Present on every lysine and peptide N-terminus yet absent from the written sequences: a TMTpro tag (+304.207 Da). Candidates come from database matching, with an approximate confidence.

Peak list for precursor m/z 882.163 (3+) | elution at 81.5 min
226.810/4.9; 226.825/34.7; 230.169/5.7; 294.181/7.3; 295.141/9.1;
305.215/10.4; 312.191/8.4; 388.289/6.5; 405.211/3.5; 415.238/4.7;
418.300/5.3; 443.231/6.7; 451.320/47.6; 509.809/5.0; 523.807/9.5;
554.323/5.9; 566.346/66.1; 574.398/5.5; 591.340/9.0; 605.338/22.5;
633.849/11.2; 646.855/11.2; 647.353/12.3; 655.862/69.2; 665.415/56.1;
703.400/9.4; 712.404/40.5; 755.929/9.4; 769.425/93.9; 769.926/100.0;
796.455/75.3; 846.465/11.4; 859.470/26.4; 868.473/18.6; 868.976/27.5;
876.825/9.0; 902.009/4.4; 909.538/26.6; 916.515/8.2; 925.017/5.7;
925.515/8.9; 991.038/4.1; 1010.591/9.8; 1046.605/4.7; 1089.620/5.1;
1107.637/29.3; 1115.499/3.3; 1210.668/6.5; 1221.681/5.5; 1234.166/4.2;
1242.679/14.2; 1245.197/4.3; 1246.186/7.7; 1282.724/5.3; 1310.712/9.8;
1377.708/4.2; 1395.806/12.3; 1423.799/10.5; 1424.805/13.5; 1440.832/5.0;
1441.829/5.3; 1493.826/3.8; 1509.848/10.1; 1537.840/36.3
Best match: LRPNNFYTLNPTIMVDK
Estimated confidence: very high
Modifications: only the fixed ones
Calculated mass: 2643.4704 Da
Backbone bonds with an ion: 13 of 16
Organism: Bdellovibrio bacteriovorus
Peak annotations:
| m/z | ion |
|---|---|
| 451.32 | y(1) |
| 566.35 | y(2) |
| 665.42 | y(3) |
| 796.46 | y(4) |
| 909.54 | y(5) |
| 1010.59 | y(6) |
| 1107.64 | y(7) |
| 554.32 | y(7)(2+) |
| 1221.68 | y(8) |
| 418.30 | b(1) |
| 574.40 | b(2) |
| 1046.61 | b(6) |
| 523.81 | b(6)(2+) |
| 605.34 | b(7)(2+) |
| 1310.71 | b(8) |
| 655.86 | b(8)(2+) |
| 1423.80 | b(9) |
| 712.40 | b(9)(2+) |
| 1537.84 | b(10) |
| 769.43 | b(10)(2+) |
| 868.47 | b(12)(2+) |
| 925.02 | b(13)(2+) |
| 1089.62 | y(7)-H2O |
| 646.86 | b(8)-H2O(2+) |
| 647.35 | b(8)-NH3(2+) |
| 703.40 | b(9)-H2O(2+) |
| 859.47 | b(12)-H2O(2+) |
| 1282.72 | a(8) |
| 1395.81 | a(9) |
| 1509.85 | a(10) |
| 294.18 | internal PTI-H2O |
| 312.19 | internal PTI |
| 443.23 | internal PTIM |
| 305.22 | whole tag |
| 769.93 | b(10)(2+) M+1 |
| 868.98 | b(12)(2+) M+1 |
| 925.52 | b(13)(2+) M+1 |
| 1424.81 | b(9) M+1 |

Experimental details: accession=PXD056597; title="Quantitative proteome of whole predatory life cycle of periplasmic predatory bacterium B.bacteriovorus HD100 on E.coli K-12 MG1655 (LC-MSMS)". Material from Bdellovibrio bacteriovorus HD100 was analysed. Peptides were generated by digestion with trypsin. Note that the instrument was Orbitrap Fusion Lumos.